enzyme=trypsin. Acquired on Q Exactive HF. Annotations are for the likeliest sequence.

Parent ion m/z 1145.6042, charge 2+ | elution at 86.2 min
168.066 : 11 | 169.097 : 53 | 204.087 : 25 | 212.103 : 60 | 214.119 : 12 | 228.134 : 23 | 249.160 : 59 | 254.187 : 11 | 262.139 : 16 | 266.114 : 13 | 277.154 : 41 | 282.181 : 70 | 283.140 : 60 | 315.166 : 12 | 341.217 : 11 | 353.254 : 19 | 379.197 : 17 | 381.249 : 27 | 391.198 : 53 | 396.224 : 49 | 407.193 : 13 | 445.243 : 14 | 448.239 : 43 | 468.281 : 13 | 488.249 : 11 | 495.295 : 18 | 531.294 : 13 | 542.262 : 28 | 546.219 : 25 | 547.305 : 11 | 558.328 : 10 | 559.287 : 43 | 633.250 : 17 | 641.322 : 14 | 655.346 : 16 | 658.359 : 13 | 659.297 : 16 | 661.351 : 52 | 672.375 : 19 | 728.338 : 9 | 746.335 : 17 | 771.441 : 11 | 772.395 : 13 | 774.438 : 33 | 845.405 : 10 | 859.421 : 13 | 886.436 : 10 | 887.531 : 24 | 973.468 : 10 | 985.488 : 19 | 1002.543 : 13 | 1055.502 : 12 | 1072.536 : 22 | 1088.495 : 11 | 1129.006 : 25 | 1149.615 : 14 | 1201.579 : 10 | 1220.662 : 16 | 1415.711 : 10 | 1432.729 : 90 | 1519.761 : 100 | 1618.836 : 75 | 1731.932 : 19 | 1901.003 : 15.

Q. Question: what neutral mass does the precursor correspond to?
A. 2289.194 Da [(m/z − 1.00728) × 2].

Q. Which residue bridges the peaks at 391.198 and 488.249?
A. The gap is 97.051, which matches proline (P), residue mass 97.053.

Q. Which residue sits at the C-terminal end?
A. Lysine [K].

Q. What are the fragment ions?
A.
- y2 +DK, 262.139
- y4 +SV, 448.239
- y5 +V, 547.305
- y6 +N, 661.351
- y7 +I, 774.438
- y9 +DI, 1002.543
- y10 +F, 1149.615
- y11 +A, 1220.662
- y13 +PD, 1432.729
- y14 +S, 1519.761
- y15 +V, 1618.836
- y16 +I, 1731.932
- b2 +YI, 277.154
- b3 +N, 391.198
- b4 +P, 488.249
- b5 +A, 559.287
- b6 +I, 672.375
- b7 +V, 771.441
- y13-NH3, 1415.711
- b5-NH3, 542.262
- b6-NH3, 655.346
- a2, 249.160
- a5, 531.294
- int. PA, 169.097
- int. NP, 212.103
- int. NV, 214.119
- int. IN, 228.134
- int. PAI, 282.181
- int. NPA, 283.140
- int. IIN, 341.217
- int. PAIV, 381.249
- int. INPA, 396.224
- int. PAIVS, 468.281
- int. PDAFD, 546.219

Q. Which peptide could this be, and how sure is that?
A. YINPAIVSPDAFDIINVSVDK, firm, 99%

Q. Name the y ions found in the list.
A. y2, y4, y5, y6, y7, y9, y10, y11, y13, y14, y15 and y16.

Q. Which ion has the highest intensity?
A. The peak at m/z 1519.761 is y14: the last 14 residues (SPDAFDIINVSVDK), charge 1+.

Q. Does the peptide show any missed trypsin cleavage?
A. No missed sites.